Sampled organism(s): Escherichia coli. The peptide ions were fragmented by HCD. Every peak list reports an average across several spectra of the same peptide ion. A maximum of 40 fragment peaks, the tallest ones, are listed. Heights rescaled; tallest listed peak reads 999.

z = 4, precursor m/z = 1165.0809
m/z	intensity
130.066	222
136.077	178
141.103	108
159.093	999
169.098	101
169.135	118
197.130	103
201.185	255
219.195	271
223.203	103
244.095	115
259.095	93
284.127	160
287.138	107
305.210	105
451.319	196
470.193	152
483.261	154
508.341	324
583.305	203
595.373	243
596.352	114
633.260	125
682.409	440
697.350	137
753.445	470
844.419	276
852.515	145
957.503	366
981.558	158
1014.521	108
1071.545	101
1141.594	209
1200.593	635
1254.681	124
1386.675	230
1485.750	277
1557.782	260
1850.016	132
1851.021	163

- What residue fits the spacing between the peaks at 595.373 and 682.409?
  It works out to 87.036, which fits serine (S) (residue mass 87.032).

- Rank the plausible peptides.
  [iTRAQ8plex]-YDNFIGGEWVAPADGEYYQNLTPVTGQLLC[Carbamidomethyl]EVASSGK[iTRAQ8plex]
Estimated probability: 99%

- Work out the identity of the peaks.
  imm Y: 136.077
AP-CO internal: 141.103
imm W: 159.093
AP internal: 169.098
PV-CO internal: 169.135
PV internal: 197.130
GGE internal: 244.095
PAD internal: 284.127
TGQ internal: 287.138
intact tag: 305.210
y1: 451.319
PADGE internal: 470.193
PVTGQ internal: 483.261
y2: 508.341
b2: 583.305
y3: 595.373
PVTGQL internal: 596.352
PADGEY internal: 633.260
y4: 682.409
b3: 697.350
y5: 753.445
b4: 844.419
y6: 852.515
b5: 957.503
y7: 981.558
b6: 1014.521
b7: 1071.545
y8: 1141.594
b8: 1200.593
y9: 1254.681
b9: 1386.675
b10: 1485.750
y15: 1850.016
y15 13C: 1851.021

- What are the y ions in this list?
  y1, y2, y3, y4, y5, y6, y7, y8, y9 and y15.

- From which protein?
  Aldehyde dehydrogenase B (aldB, P37685), residues 25 to 61.